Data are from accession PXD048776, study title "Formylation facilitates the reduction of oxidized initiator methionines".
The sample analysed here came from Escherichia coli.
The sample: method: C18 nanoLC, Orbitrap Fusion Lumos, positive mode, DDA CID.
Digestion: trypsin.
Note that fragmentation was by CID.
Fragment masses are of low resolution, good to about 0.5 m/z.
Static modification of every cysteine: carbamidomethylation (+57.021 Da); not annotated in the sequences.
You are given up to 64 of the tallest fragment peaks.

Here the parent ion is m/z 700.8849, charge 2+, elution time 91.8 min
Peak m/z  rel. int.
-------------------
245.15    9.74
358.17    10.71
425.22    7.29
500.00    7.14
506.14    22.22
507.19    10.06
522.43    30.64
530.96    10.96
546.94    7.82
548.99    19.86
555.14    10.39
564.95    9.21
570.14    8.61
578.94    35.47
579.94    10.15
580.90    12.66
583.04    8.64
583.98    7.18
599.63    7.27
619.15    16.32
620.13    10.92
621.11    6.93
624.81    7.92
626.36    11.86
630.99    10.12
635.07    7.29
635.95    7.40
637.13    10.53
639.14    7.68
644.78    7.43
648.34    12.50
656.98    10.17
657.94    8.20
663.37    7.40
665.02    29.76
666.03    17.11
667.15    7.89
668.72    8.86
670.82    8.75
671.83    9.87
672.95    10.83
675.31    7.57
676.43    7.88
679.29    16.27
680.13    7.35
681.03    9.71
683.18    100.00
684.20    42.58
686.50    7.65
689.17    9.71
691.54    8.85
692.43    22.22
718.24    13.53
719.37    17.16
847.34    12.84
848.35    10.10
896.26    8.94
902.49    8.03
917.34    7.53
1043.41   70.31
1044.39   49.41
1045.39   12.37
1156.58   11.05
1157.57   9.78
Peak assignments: b2 = 245.15, b3 = 358.17, y4 = 506.14, y4 13C = 507.19, y9 2+ = 522.43, y10 2+ = 578.94, y5 = 619.15, b6 = 683.18, b6 13C = 684.20, y6 = 718.24, y7 = 847.34, y9 = 1043.41, y9 13C = 1044.39, y10 = 1156.58, y10 13C = 1157.57
Top hit: FPLPVEVIP(ox)M(ox)AR (confidence 0.50)
Observed mass: 1399.755 Da